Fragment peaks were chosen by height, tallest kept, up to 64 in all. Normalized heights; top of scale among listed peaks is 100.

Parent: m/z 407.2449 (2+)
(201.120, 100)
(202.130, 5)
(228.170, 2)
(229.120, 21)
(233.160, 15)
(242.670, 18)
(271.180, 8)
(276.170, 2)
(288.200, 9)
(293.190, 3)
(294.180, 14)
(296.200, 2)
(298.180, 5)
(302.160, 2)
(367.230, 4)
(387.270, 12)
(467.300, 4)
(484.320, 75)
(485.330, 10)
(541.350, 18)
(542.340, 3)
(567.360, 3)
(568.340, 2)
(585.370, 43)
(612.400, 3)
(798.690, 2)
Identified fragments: 288.200 is y2, 387.270 is y3, 484.320 is y4, 242.670 is y4^2+, 585.370 is y5, 293.190 is y5^2+, 229.120 is b2, 271.180 is y2-NH3, 467.300 is y4-NH3, 567.360 is y5-H2O, 568.340 is y5-NH3, 201.120 is a2
Rank 1: DITPVLR (prob. 95%)
Modified residues: none | Molecular formula: C36H64N10O11 | Calculated mass: 812.4756 Da | Intensity explained: 77% | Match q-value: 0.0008 | Observed mass: 812.475 Da | Termini: one end was not made by the enzyme | Order not fixed by the main ion series: D1-I2, L6-R7

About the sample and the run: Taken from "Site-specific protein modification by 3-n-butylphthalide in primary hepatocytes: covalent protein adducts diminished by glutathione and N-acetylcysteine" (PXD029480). Material from Rattus norvegicus was analysed. Digestion protease: trypsin. MS/MS acquired on Q Exactive HF-X.